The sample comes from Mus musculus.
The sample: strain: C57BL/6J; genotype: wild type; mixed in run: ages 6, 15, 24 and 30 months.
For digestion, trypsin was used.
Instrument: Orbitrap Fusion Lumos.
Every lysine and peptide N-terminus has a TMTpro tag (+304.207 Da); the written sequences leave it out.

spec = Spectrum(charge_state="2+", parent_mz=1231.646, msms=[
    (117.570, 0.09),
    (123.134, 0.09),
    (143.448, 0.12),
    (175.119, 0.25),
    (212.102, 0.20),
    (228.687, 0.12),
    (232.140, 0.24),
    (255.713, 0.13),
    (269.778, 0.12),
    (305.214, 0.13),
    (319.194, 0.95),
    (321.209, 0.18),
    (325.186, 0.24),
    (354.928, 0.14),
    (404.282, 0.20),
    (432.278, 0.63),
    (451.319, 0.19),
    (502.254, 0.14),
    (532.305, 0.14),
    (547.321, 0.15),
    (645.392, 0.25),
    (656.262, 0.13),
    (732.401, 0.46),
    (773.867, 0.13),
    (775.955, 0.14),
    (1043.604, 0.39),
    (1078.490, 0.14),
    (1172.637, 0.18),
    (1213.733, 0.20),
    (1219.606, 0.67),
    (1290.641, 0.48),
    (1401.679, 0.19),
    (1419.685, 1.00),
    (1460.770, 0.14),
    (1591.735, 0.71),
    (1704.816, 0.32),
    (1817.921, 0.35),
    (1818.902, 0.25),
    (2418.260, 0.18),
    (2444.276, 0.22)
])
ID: P(ox)GGLLLGDEAPNFEANTTIGR
Est. probability: 70%
Next best: something unlisted - 30%
Peak assignments: {"175.119": "y1", "212.102": "internal-PN", "232.140": "y2", "305.214": "whole tag", "532.305": "b3", "547.321": "y5", "645.392": "b4", "732.401": "y7", "1043.604": "b8", "1172.637": "b9", "1219.606": "y11", "1290.641": "y12", "1401.679": "y13-H2O", "1419.685": "y13", "1591.735": "y15", "1704.816": "y16"}